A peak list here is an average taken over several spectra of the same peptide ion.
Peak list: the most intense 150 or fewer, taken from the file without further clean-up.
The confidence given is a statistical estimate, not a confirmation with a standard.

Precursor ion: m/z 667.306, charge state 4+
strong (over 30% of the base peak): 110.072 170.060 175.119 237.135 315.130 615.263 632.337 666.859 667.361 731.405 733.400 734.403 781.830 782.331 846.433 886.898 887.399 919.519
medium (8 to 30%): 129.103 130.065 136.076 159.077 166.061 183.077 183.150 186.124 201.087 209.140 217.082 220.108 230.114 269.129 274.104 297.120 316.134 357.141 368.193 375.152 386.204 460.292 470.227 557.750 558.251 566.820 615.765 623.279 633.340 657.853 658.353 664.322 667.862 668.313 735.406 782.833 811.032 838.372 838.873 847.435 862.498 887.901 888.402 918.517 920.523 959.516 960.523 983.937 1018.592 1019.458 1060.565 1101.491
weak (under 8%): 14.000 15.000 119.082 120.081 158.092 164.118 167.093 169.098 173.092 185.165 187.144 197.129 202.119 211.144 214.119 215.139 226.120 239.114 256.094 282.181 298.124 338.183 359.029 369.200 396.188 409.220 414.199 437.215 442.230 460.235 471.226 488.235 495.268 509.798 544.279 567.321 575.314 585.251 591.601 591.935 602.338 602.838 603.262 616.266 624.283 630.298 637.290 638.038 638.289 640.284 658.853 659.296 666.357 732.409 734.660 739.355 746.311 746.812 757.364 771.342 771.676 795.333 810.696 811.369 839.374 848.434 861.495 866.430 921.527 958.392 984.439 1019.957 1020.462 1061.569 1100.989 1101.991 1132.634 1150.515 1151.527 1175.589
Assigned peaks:
mz,ion
175.119,y1
437.215,y3
623.279,y5
795.333,y7
958.392,y8
557.750,y9++
615.263,y10++
746.311,y12++
781.830,y13++
838.372,y14++
886.898,y15++
591.601,y15+++
637.290,y16+++
983.937,y17++
1019.458,y18++
1100.989,y19++
810.696,y21+++
237.135,b2
338.183,b3
757.364,b7
1175.589,b11
158.092,y1-NH3
739.355,b7-H2O
209.140,a2
282.181,internal PIA
544.279,internal PIAFD
659.296,internal PIAFDD
110.072,H immonium
120.081,F immonium
136.076,Y immonium
558.251,y9++ 13C
591.935,y15+++ 13C
615.765,y10++ 13C
616.266,y10++ 13C2
624.283,y5 13C
746.812,y12++ 13C
782.331,y13++ 13C
782.833,y13++ 13C2
811.032,y21+++ 13C
811.369,y21+++ 13C2
838.873,y14++ 13C
839.374,y14++ 13C2
887.399,y15++ 13C
887.901,y15++ 13C2
888.402,y15++ 13C3
984.439,y17++ 13C
1019.957,y18++ 13C
1020.462,y18++ 13C2
1101.491,y19++ 13C
1101.991,y19++ 13C2
Shortlist:
* VHTQYAGHPIAFDDRYGDGEFDR: 99%
Modifications: none; Order taken from the database: V1-H2, F12-D13, G17-D18, G19-E20, F21-D22

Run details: Species sampled: Escherichia coli. These are HCD spectra.